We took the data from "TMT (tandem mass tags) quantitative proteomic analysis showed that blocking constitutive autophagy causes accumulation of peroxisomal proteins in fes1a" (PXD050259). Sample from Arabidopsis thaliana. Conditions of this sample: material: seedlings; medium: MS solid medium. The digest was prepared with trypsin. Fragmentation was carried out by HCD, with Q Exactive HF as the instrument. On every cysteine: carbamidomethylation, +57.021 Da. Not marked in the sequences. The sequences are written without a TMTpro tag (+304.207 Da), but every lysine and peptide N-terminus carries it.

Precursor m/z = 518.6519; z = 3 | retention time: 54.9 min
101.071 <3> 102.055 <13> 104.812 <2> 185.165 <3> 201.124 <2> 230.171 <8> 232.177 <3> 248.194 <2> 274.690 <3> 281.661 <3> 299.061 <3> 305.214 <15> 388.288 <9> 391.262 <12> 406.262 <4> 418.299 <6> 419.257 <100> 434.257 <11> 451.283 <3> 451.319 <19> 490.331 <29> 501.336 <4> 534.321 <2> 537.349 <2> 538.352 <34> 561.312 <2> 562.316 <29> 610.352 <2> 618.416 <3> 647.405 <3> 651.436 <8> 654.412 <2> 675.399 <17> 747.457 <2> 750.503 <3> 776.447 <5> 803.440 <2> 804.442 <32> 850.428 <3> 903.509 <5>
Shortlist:
#1 EQLEVISK (0.99)
Modifications: only the fixed ones
Molecular formula: C57[13C]14H122N12[15N]4O21
Calculated monoisotopic mass: 1552.9322 Da
Explained intensity: 50%
Bond coverage: 7 of 7
Order not fixed by the main ion series: none
Assignments: 538.352 y2, 804.442 b4, 562.316 b2, 451.319 y1, 675.399 b3, 305.214 tag ion, 102.055 imm. E, 434.257 b1, 651.436 y3, 903.509 b5, 776.447 a4, 406.262 a1, 647.405 a3, 750.503 y4, 101.071 imm. Q, 534.321 a2, 201.124 int. IS